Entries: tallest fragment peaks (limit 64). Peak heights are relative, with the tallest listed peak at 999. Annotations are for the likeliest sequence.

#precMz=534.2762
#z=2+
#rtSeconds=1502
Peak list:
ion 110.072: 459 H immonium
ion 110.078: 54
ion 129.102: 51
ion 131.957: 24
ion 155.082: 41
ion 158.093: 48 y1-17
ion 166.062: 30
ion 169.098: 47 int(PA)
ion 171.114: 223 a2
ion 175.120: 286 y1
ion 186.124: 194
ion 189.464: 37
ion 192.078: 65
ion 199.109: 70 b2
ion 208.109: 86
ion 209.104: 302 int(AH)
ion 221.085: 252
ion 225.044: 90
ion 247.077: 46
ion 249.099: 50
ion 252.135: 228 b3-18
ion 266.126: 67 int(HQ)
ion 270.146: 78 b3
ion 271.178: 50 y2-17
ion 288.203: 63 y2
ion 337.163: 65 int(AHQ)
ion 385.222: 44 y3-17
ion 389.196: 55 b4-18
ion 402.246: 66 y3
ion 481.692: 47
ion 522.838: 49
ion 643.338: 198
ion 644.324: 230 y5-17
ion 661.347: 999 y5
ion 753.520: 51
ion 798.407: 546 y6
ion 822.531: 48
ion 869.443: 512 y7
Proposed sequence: TPAHQMNLR
P(correct): 0.99
PTMs: none
Molecular formula: C44H74N16O13S
Monoisotopic mass: 1066.5342 Da
Mass error: +3.4 ppm
Protein's organism: Homo sapiens
Measured neutral mass: 1066.538 Da
Order taken from the database: T1-P2, Q5-M6

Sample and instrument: Sample from Homo sapiens. The spectra were recorded with HCD fragmentation.